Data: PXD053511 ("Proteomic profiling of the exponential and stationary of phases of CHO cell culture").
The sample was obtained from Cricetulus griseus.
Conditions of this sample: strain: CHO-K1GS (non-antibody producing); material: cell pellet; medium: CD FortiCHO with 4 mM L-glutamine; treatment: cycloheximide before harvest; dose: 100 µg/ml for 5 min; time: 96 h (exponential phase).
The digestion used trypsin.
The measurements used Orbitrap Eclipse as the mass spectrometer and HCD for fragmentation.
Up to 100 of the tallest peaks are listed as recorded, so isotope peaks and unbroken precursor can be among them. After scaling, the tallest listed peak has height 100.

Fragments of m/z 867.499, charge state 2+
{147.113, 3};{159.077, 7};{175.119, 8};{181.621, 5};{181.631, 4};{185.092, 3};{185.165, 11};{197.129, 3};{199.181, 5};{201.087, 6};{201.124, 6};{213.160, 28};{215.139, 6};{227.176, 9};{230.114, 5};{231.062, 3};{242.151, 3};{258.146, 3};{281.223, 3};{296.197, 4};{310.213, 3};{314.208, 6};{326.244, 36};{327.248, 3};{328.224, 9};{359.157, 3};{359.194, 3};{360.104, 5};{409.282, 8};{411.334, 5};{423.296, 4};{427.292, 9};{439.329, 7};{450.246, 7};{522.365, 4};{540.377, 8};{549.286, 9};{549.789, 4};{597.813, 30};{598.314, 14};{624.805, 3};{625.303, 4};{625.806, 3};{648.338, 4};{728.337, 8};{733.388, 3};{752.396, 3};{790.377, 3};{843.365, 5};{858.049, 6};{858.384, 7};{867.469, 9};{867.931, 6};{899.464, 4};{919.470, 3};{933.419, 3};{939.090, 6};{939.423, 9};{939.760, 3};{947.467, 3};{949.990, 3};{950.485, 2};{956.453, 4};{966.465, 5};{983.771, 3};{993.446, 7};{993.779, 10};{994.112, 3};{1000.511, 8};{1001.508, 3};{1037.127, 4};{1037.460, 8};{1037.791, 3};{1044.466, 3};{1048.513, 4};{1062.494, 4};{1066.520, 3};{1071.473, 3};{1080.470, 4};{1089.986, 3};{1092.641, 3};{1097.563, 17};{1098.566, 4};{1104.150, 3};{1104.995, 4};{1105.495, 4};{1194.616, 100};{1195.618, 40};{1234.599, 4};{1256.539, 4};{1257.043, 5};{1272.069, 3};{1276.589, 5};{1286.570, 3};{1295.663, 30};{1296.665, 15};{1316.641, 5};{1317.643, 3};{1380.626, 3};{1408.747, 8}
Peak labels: {"147.113": "y1", "185.165": "a2", "197.129": "internal IT-H2O", "199.181": "internal IL-CO", "201.087": "internal EA", "213.160": "b2", "215.139": "internal IT", "227.176": "internal IL", "258.146": "y2-H2O", "310.213": "internal LIT-H2O", "326.244": "b3", "327.248": "b3 iso1", "328.224": "internal LIT", "411.334": "a4", "439.329": "b4", "522.365": "b5-H2O", "540.377": "b5", "549.286": "y10^2", "549.789": "y10^2 iso1", "597.813": "y11^2", "598.314": "y11^2 iso1", "648.338": "y12^2", "790.377": "y7", "1000.511": "y9", "1001.508": "y9 iso1", "1097.563": "y10", "1098.566": "y10 iso1", "1194.616": "y11", "1195.618": "y11 iso1", "1295.663": "y12", "1296.665": "y12 iso1", "1408.747": "y13"}
Suggested sequence: VILITPPPLGEAAWEK - 0.99
PTMs: none
Formula: C83H132N18O22
Monoisotopic mass: 1732.9764 Da
Matched intensity: 59%
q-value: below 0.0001
Measured neutral mass: 1732.983 Da
Stretches of unproven order: V1-I2, P8-L9, G10-E15